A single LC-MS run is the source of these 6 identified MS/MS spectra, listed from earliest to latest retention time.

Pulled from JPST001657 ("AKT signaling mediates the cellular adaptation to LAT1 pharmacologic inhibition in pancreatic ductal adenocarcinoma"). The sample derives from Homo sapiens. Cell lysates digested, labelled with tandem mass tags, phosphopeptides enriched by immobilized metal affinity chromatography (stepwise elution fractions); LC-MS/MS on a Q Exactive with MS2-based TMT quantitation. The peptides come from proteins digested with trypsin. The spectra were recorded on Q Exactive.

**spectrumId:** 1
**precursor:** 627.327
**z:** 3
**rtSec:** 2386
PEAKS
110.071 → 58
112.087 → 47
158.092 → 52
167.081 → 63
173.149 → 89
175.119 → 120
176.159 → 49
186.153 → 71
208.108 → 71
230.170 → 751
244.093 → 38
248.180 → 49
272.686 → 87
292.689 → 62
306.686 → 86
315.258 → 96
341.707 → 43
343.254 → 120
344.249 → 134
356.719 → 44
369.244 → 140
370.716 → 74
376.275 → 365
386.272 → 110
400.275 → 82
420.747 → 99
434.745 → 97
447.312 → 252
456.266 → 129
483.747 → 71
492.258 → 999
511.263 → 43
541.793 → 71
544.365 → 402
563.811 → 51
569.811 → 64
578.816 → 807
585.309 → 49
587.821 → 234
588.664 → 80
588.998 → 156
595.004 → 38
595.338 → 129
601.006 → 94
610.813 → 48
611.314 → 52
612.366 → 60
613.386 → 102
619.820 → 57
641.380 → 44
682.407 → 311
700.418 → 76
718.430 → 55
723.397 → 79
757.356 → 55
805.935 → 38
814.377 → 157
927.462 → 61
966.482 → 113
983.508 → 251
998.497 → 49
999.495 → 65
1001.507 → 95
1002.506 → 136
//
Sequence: (tmt)-RPEQQDVSS(ph)PAK(tmt), almost certain
Bonds covered: 10 of 11
Taxon: Homo sapiens
Explained peaks: 112.087 is immonium R-NH3, 230.170 is cleaved tag, 244.093 is internal-QD, 272.686 is y3++, 306.686 is b3++, 370.716 is b4++, 376.275 is y1, 386.272 is b1, 434.745 is b5++, 447.312 is y2, 483.747 is b6-NH3++, 492.258 is b6++, 541.793 is b7++, 544.365 is y3, 585.309 is b8++, 595.338 is b3-NH3, 612.366 is b3, 613.386 is y4-H3PO4, 619.820 is b9-H3PO4++, 700.418 is y5-H3PO4, 723.397 is b4-NH3, 966.482 is b6-NH3, 983.508 is b6

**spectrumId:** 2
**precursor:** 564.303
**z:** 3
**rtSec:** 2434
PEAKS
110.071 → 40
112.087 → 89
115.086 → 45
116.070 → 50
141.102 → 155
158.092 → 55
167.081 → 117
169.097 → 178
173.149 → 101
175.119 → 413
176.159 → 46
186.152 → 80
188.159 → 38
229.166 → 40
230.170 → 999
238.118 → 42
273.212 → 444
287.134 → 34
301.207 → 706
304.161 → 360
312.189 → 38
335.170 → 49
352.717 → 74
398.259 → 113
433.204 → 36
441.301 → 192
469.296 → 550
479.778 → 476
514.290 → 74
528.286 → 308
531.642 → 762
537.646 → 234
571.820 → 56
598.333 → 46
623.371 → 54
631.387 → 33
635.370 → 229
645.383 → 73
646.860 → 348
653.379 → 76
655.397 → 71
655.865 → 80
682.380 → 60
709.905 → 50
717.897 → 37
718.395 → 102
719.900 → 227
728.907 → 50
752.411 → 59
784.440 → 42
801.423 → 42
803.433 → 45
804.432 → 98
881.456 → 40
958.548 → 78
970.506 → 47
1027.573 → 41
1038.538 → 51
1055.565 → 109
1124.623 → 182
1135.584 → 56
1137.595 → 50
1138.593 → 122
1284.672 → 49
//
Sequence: (tmt)-APAPS(ph)PAK(tmt)EER, almost certain
Bonds covered: 7 of 10
Taxon: Homo sapiens
Explained peaks: 112.087 is immonium R-NH3, 141.102 is internal-PA-CO, 158.092 is y1-NH3, 169.097 is internal-PA, 175.119 is y1, 230.170 is cleaved tag, 273.212 is a1, 287.134 is y2-NH3, 301.207 is b1, 304.161 is y2, 398.259 is b2, 433.204 is y3, 441.301 is a3, 469.296 is b3, 479.778 is y6++, 514.290 is y7-H3PO4++, 531.642 is prec-H3PO4+++, 598.333 is y9-H3PO4++, 635.370 is b5-H3PO4, 645.383 is b9-H3PO4++, 646.860 is y10-H3PO4++, 655.397 is internal-PAK(tmt)E, 709.905 is b10-H3PO4++, 784.440 is internal-PAK(tmt)EE, 958.548 is y6, 1027.573 is y7-H3PO4, 1124.623 is y8-H3PO4

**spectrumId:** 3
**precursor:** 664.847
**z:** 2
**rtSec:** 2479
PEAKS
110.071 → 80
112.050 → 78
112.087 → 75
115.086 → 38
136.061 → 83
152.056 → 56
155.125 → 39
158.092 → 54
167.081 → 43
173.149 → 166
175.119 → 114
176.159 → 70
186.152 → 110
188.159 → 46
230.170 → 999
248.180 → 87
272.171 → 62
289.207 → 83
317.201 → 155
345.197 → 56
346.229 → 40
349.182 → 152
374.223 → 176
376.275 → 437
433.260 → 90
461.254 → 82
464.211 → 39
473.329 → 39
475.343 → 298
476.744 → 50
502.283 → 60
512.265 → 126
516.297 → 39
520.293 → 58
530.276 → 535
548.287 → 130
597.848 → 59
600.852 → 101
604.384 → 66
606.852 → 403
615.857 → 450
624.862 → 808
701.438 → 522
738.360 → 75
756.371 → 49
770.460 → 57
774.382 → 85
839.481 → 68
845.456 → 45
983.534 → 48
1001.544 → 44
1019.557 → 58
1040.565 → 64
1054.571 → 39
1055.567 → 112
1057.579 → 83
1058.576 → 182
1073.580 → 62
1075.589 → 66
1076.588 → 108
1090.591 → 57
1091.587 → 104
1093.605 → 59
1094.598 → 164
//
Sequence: (tmt)-SGSS(ph)PEVK(tmt), almost certain
Bonds covered: 7 of 7
Taxon: Homo sapiens
Explained peaks: 230.170 is cleaved tag, 289.207 is a1, 317.201 is b1, 346.229 is a2, 374.223 is b2, 376.275 is y1, 433.260 is a3, 461.254 is b3, 475.343 is y2, 530.276 is b4-H3PO4, 604.384 is y3, 615.857 is prec-H3PO4++, 701.438 is y4, 756.371 is b6-H3PO4, 770.460 is y5-H3PO4

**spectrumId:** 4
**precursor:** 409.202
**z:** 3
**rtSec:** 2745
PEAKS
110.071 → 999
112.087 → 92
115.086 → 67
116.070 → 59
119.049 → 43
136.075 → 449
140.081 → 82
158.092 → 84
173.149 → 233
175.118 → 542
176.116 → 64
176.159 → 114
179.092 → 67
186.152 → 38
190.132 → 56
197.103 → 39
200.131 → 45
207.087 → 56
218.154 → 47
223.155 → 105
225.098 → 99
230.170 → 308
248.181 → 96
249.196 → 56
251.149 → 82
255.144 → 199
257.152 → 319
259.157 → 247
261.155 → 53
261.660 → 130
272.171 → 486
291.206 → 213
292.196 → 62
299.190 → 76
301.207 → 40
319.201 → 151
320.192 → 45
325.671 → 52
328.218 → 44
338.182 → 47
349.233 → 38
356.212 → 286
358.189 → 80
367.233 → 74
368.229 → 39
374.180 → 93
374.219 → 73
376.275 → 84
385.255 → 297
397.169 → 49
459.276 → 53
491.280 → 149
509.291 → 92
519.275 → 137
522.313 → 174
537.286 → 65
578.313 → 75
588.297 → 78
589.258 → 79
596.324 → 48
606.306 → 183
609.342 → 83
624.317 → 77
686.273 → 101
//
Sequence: (tmt)-S(ph)GYSHLPR, almost certain
Bonds covered: 6 of 7
Taxon: Homo sapiens
Explained peaks: 110.071 is immonium H, 112.087 is immonium R-NH3, 136.075 is immonium Y, 158.092 is y1-NH3, 175.118 is y1, 197.103 is internal-SH-CO, 207.087 is internal-SH-H2O, 223.155 is internal-HL-CO, 225.098 is internal-SH, 230.170 is cleaved tag, 251.149 is internal-HL, 255.144 is y2-NH3, 261.660 is y4++, 272.171 is y2, 338.182 is internal-SHL, 356.212 is b2-H3PO4, 368.229 is y3-NH3, 385.255 is y3, 397.169 is b1, 519.275 is b3-H3PO4, 522.313 is y4, 589.258 is a3, 606.306 is b4-H3PO4, 609.342 is y5, 686.273 is b4-H2O

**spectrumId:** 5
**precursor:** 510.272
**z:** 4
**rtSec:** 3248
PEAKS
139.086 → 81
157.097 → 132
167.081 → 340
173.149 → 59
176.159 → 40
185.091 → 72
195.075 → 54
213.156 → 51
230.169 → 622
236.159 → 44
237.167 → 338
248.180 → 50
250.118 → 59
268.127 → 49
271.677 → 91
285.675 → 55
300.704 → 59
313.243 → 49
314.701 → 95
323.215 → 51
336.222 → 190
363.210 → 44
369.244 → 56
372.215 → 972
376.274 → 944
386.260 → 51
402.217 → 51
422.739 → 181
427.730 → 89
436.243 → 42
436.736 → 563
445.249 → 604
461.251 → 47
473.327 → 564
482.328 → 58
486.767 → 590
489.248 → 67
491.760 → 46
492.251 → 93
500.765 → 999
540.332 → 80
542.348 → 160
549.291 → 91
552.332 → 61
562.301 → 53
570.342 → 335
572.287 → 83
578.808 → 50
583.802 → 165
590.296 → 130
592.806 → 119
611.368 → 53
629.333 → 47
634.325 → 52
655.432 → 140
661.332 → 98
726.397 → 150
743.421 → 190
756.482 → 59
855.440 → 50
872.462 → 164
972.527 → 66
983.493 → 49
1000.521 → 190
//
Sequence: (tmt)-RLEDEQPSTLS(ph)PK(tmt), almost certain
Bonds covered: 8 of 12
Taxon: Homo sapiens
Explained peaks: 157.097 is internal-PS-CO, 167.081 is internal-PS-H2O, 185.091 is internal-PS, 230.169 is cleaved tag, 237.167 is y2++, 271.677 is y3-H3PO4++, 314.701 is b3++, 363.210 is b4-H2O++, 372.215 is b4++, 376.274 is y1, 427.730 is y5++, 436.736 is b5++, 473.327 is y2, 482.328 is b2-NH3, 491.760 is b6-H2O++, 492.251 is b6-NH3++, 500.765 is b6++, 542.348 is y3-H3PO4, 549.291 is b7++, 583.802 is y8++, 592.806 is b8++, 611.368 is b3-NH3, 634.325 is b9-H2O++, 655.432 is y4-H3PO4, 726.397 is b4-NH3, 743.421 is b4, 756.482 is y5-H3PO4, 855.440 is b5-NH3, 872.462 is b5, 972.527 is a6, 983.493 is b6-NH3, 1000.521 is b6

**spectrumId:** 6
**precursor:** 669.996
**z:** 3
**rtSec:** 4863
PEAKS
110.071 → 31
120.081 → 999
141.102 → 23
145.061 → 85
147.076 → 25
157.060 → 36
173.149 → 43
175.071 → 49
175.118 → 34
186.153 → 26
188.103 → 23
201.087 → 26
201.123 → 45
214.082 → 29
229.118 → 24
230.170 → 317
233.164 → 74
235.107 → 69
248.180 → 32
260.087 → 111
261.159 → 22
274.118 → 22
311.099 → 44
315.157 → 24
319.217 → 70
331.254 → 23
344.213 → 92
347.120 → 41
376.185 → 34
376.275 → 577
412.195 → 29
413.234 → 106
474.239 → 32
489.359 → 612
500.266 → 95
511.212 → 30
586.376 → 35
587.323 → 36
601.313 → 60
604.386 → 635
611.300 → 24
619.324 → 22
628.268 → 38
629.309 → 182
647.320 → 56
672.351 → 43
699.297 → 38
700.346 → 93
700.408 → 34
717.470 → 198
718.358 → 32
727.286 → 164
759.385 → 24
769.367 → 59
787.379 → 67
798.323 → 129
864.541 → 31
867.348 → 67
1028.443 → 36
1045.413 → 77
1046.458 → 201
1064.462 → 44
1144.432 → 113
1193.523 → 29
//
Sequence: (tmt)-NS(ph)SEASSGDFLDLK(tmt), highly likely
Bonds covered: 9 of 13
Taxon: Homo sapiens
Explained peaks: 120.081 is immonium F, 145.061 is internal-SG, 147.076 is internal-SS-CO, 157.060 is internal-SS-H2O, 175.071 is internal-SS, 201.087 is internal-EA, 201.123 is internal-LD-CO, 229.118 is internal-LD, 230.170 is cleaved tag, 233.164 is internal-FL-CO, 260.087 is internal-SGD, 261.159 is internal-FL, 344.213 is b1, 347.120 is internal-SSGD, 376.185 is internal-DFL, 376.275 is y1, 413.234 is b2-H3PO4, 489.359 is y2, 500.266 is b3-H3PO4, 511.212 is b2, 586.376 is y3-H2O, 604.386 is y3, 629.309 is b4-H3PO4, 700.346 is b5-H3PO4, 717.470 is y4, 727.286 is b4, 787.379 is b6-H3PO4, 798.323 is b5, 864.541 is y5, 867.348 is b6-H2O, 1046.458 is b9-H3PO4, 1144.432 is b9, 1193.523 is b10-H3PO4